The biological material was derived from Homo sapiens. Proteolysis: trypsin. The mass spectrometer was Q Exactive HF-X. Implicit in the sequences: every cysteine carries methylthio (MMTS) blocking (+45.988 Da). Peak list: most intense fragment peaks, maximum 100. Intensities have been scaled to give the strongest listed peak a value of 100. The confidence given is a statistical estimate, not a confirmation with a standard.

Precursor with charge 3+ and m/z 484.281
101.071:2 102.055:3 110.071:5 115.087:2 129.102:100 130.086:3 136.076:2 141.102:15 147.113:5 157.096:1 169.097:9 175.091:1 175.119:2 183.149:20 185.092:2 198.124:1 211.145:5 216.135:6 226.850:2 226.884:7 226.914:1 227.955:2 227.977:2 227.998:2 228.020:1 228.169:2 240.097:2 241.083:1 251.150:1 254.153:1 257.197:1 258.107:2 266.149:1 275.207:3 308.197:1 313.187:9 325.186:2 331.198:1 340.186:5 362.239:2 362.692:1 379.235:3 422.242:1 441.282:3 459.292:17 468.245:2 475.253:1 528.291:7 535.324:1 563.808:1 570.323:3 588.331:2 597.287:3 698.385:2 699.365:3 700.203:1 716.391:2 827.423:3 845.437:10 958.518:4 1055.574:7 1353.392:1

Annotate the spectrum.
y1+ 147.11, y2+ 275.21, y3+ 362.24, y4+ 459.29, y5+ 588.33, y6+ 716.39, y7+ 845.44, y8+ 958.52, y9+ 1055.57, y9++ 528.29, y10++ 563.81, b2+ 228.17, y1-H2O+ 129.10, y1-NH3+ 130.09, y2-H2O+ 257.20, y4-H2O+ 441.28, y5-H2O+ 570.32, y6-H2O+ 698.39, y6-NH3+ 699.37, y7-H2O+ 827.42, b2-NH3+ 211.15, b3-NH3+ 308.20, b4-NH3+ 379.24, internal PAP 266.15, internal PSK 313.19, internal PIE 340.19, internal PIEQ 468.25, internal PIEQE 597.29, imm(Q) 101.07, imm(E) 102.06

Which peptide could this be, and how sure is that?
VKPAPIEQEPSKK 0.99

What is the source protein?
Serine--tRNA ligase, cytoplasmic (SARS1, P49591), residues 471 to 483.